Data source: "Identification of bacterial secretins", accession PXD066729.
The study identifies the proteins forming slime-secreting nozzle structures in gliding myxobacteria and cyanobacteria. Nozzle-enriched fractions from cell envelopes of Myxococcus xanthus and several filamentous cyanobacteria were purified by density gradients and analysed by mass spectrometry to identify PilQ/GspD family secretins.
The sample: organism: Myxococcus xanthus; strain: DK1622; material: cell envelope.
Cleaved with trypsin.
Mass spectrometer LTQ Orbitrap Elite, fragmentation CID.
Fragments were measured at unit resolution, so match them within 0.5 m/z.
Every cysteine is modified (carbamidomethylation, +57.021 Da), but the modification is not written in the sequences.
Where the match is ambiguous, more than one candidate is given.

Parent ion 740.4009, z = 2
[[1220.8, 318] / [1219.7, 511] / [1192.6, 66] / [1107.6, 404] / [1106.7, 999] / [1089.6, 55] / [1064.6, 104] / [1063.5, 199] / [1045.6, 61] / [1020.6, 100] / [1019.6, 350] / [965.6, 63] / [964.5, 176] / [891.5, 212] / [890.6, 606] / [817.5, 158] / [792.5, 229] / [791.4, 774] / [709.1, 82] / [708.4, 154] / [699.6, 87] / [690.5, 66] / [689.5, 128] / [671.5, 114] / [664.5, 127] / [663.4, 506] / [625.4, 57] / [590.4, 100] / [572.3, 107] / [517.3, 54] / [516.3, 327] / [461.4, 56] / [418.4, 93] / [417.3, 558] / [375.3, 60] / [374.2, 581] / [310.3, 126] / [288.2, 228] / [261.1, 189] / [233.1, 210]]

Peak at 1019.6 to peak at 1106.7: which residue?
It works out to 87.1, which fits serine (S) (residue mass 87.0).

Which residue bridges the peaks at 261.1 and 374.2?
For a gap of 113.1, the match is leucine or isoleucine (L/I), with residue mass 113.1.

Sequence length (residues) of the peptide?
It has 12 residues.

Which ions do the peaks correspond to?
y2 +IR 288.2, y3 +E 417.3, y4 +V 516.3, y5 +F 663.4, y6 +Q 791.4, y7 +V 890.6, y8 +E 1019.6, y9 +S 1106.7, y10 +L 1219.7, b2 +M(+15.99)I 261.1, b3 +L 374.2, b4 +S 461.4, b5 +E 590.4, b6 +V 689.5, b7 +Q 817.5, b8 +F 964.5, b9 +V 1063.5, b10 +E 1192.6, y9-NH3 1089.6, b5-H2O 572.3, b6-H2O 671.5, b9-H2O 1045.6, a2 233.1, b3+i 375.3, y3+i 418.4, y4+i 517.3, y5+i 664.5, b6+i 690.5, y6+i 792.5, y7+i 891.5, b8+i 965.6, y8+i 1020.6, b9+i 1064.6, y9+i 1107.6, y10+i 1220.8

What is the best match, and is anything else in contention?
M(+15.99)ILSEVQFVEIR [secure, 99%]

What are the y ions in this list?
y2, y3, y4, y5, y6, y7, y8, y9 and y10.

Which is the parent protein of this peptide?
Protein transporter, outer bacterial membrane secretin (Secretin) family (MXAN_3106, Q1D7R4, Myxococcus xanthus), residues 227 to 238.